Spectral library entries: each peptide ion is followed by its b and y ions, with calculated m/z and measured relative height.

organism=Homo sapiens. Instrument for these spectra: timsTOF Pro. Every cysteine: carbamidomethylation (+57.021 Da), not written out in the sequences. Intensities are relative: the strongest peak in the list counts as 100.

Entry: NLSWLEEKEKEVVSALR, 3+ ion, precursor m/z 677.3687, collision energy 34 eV
315.166 66 b3
446.272 41 y4
545.341 49 y5
579.846 100 y10^2+
644.367 73 y11^2+
644.409 51 y6
693.849 84 b11^2+
708.888 74 y12^2+
765.430 58 y13^2+
858.470 68 y14^2+
872.415 40 b7
901.547 19 y8
901.986 54 y15^2+
1030.589 24 y9
1158.684 36 y10

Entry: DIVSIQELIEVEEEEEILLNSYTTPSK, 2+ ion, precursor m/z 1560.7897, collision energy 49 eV
331.198 37 y3
432.245 50 y4
533.293 79 y5
656.361 38 b6
696.356 100 y6
783.388 28 y7
785.404 35 b7
897.431 20 y8
898.488 71 b8
1010.515 52 y9
1011.572 17 b9
1123.599 80 y10
1140.615 15 b10
1239.683 43 b11
1365.726 32 y12

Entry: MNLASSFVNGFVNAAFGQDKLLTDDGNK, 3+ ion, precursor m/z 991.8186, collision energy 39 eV
246.091 44 b2
318.177 37 y3
359.175 54 b3
430.212 39 b4
433.204 33 y4
517.244 43 b5
751.344 65 b7
762.363 41 y7
850.413 47 b8
853.921 52 y16^2+
964.456 15 b9
976.989 100 y18^2+
1005.500 39 y19^2+
1062.521 56 y20^2+
1112.056 44 y21^2+
1229.106 50 y23^2+
1272.622 51 y24^2+
1308.141 50 y25^2+

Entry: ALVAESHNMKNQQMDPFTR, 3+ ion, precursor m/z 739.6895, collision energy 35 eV
520.288 96 y4
568.761 100 y9^2+
598.298 70 b11^2+
708.367 46 b7
755.350 82 y12^2+
766.355 97 y6
822.410 58 b8
823.880 64 y13^2+
867.396 51 y14^2+
894.414 11 y7
931.917 52 y15^2+
953.451 50 b9
967.436 71 y16^2+
1016.970 65 y17^2+
1323.647 48 b12

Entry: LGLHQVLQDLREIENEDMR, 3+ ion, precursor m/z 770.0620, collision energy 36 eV
306.159 28 y2
421.186 8 y3
421.256 29 b4
549.314 41 b5
596.275 31 y9^2+
637.372 46 b11^2+
648.383 31 b6
652.817 100 y10^2+
664.272 18 y5
701.894 23 b12^2+
710.330 25 y11^2+
758.436 27 b13^2+
761.467 27 b7
774.360 26 y12^2+
793.315 16 y6
822.957 52 b14^2+
830.902 32 y13^2+
879.979 20 b15^2+
880.436 26 y14^2+
889.525 14 b8
906.399 32 y7
944.465 27 y15^2+
944.500 26 b16^2+
1002.013 36 b17^2+
1004.552 20 b9
1012.995 23 y16^2+
1035.441 8 y8
1067.533 25 b18^2+

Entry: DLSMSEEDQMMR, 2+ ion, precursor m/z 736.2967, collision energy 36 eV
229.118 30 b2
306.159 33 y2
316.150 59 b3
437.200 35 y3
447.191 43 b4
534.223 100 b5
565.258 33 y4
680.285 40 y5
792.308 33 b7
809.328 76 y6
907.335 22 b8
938.371 32 y7
1025.403 51 y8
1156.443 50 y9
1243.475 6 y10

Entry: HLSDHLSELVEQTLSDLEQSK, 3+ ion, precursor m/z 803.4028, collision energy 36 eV
251.150 21 b2
362.203 19 y3
395.696 45 b7^2+
453.209 30 b4
460.217 51 b8^2+
460.240 23 y8^2+
491.246 32 y4
510.764 34 y9^2+
516.759 100 b9^2+
566.293 87 b10^2+
574.793 15 y10^2+
590.268 24 b5
604.330 23 y5
630.815 37 b11^2+
639.315 28 y11^2+
694.844 26 b12^2+
703.352 3 b6
719.357 32 y6
745.368 32 b13^2+
745.391 38 y13^2+
790.384 24 b7
801.910 56 b14^2+
806.389 51 y7
845.426 27 b15^2+
853.428 13 y15^2+
902.939 28 b16^2+
919.427 35 b8
919.473 41 y8
1020.521 56 y9
1024.003 27 b18^2+
1032.511 17 b9
1079.529 26 y19^2+
1131.548 26 b20^2+
1131.579 24 b10
1136.071 21 y20^2+
1148.579 9 y10
1260.622 15 b11
1277.622 9 y11
1376.690 20 y12
1388.680 19 b12

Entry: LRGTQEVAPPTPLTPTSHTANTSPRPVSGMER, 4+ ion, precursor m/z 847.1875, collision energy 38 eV
428.238 100 b8^2+
476.764 64 b9^2+
680.883 61 b13^2+
685.363 48 b6
731.407 58 b14^2+
784.431 55 b7
855.468 49 b8
962.968 48 y18^2+
1013.492 27 y19^2+
1118.561 47 y21^2+
1150.621 50 b11
1217.611 70 y23^2+
1266.137 69 y24^2+